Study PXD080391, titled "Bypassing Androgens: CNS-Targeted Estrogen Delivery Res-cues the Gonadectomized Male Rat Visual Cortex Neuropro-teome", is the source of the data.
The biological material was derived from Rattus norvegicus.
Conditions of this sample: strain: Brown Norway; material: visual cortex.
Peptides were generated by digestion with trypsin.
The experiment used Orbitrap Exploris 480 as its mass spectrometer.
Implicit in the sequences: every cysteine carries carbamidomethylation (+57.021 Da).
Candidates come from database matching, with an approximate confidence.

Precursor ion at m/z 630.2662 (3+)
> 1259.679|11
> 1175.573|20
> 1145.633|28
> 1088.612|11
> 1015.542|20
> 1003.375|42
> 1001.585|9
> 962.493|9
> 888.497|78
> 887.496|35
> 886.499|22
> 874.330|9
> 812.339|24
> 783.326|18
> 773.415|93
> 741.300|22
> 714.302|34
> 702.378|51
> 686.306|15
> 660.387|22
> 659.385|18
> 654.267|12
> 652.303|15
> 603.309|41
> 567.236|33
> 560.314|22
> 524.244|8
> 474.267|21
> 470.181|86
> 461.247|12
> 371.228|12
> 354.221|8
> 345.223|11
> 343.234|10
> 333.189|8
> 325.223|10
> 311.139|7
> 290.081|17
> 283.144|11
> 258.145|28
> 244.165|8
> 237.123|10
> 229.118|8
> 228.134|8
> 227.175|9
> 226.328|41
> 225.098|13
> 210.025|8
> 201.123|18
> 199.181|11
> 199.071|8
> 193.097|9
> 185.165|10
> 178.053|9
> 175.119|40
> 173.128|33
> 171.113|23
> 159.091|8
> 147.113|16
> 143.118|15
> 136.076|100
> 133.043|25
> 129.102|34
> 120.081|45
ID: YFVQGMGYMASSCMTR
Certainty: 90%
Modified residues: only the fixed ones | Formula: C80H121N21O24S4 | Theoretical neutral mass: 1887.7776 Da | Explained intensity: 22% | Protein: Protein NDRG2 (Ndrg2, Q8VBU2) | Residues: 309-324 | Measured neutral mass: 1887.777 Da | Order not fixed by the main ion series: Y1-F2, V3-M9, C13-T15
Assignments:
> 1259.679|11 <unknown>
> 1175.573|20 <unknown>
> 1145.633|28 <unknown>
> 1088.612|11 <unknown>
> 1015.542|20 <unknown>
> 1003.375|42 <unknown>
> 1001.585|9 <unknown>
> 962.493|9 <unknown>
> 888.497|78 <unknown>
> 887.496|35 <unknown>
> 886.499|22 <unknown>
> 874.330|9 <unknown>
> 812.339|24 <y(7)>
> 783.326|18 <unknown>
> 773.415|93 <unknown>
> 741.300|22 <y(6)>
> 714.302|34 <unknown>
> 702.378|51 <unknown>
> 686.306|15 <unknown>
> 660.387|22 <unknown>
> 659.385|18 <unknown>
> 654.267|12 <y(5)>
> 652.303|15 <unknown>
> 603.309|41 <unknown>
> 567.236|33 <y(4)>
> 560.314|22 <unknown>
> 524.244|8 <unknown>
> 474.267|21 <unknown>
> 470.181|86 <unknown>
> 461.247|12 <unknown>
> 371.228|12 <unknown>
> 354.221|8 <unknown>
> 345.223|11 <unknown>
> 343.234|10 <unknown>
> 333.189|8 <unknown>
> 325.223|10 <unknown>
> 311.139|7 <b(2)>
> 290.081|17 <unknown>
> 283.144|11 <a(2)>
> 258.145|28 <unknown>
> 244.165|8 <unknown>
> 237.123|10 <unknown>
> 229.118|8 <unknown>
> 228.134|8 <unknown>
> 227.175|9 <unknown>
> 226.328|41 <unknown>
> 225.098|13 <unknown>
> 210.025|8 <unknown>
> 201.123|18 <unknown>
> 199.181|11 <unknown>
> 199.071|8 <unknown>
> 193.097|9 <unknown>
> 185.165|10 <unknown>
> 178.053|9 <unknown>
> 175.119|40 <y(1)>
> 173.128|33 <unknown>
> 171.113|23 <unknown>
> 159.091|8 <unknown>
> 147.113|16 <unknown>
> 143.118|15 <unknown>
> 136.076|100 <immonium Y>
> 133.043|25 <immonium C(cam)>
> 129.102|34 <unknown>
> 120.081|45 <immonium F>
Probably mixed in: HSMNPFCEIAVEEAVR, 3+, precursor 630.29. Ions: 225.098 = b(2), 345.223 = y(3), 470.181 = b(4), 474.267 = y(4), 603.309 = y(5), 702.378 = y(6), 714.302 = b(6), 773.415 = y(7), 874.330 = b(7), 886.499 = y(8), 1003.375 = b(8), 1015.542 = y(9), 1175.573 = y(10)